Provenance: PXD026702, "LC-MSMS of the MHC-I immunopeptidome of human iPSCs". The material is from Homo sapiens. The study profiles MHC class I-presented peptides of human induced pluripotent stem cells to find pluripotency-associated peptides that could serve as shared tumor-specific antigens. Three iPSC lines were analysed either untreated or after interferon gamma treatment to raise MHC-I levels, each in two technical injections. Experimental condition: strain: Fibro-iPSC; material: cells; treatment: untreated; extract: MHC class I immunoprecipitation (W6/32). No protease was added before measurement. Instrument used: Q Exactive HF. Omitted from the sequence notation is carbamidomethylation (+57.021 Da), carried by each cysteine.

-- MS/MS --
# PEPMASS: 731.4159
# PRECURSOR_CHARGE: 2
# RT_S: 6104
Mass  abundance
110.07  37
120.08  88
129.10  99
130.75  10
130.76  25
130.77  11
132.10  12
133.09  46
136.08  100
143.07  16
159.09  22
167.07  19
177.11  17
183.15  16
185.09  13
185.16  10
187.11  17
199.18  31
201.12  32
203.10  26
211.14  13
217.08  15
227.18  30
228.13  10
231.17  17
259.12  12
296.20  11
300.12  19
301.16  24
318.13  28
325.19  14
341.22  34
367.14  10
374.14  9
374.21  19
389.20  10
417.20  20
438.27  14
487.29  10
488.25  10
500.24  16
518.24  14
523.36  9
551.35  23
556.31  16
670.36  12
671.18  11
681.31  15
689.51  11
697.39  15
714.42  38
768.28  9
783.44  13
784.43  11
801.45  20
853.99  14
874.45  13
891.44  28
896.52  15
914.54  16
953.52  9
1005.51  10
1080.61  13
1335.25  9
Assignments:
- y1, 132.10
- y2, 231.17
- b2, 227.18
- b3, 341.22
- b4, 438.27
- b5, 551.35
- b6, 714.42
- b7, 801.45
- b8, 914.54
- b6-NH3, 697.39
- b7-H2O, 783.44
- b7-NH3, 784.43
- b8-H2O, 896.52
- a2, 199.18
- a5, 523.36
- int TTD-H2O, 300.12
- int TTD, 318.13
- int LNP, 325.19
- int PIY, 374.21
- int TTDV, 417.20
- int NPIY, 488.25
- imm. Y, 136.08
Best match: ILNPIYSITTDVL
Certainty: secure
Mass error: +3.1 ppm
Intensity explained: 38%
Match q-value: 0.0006
Protein: Heterogeneous nuclear ribonucleoprotein L (HNRNPL, P14866)
Organism: Homo sapiens
Neutral mass: 1460.817 Da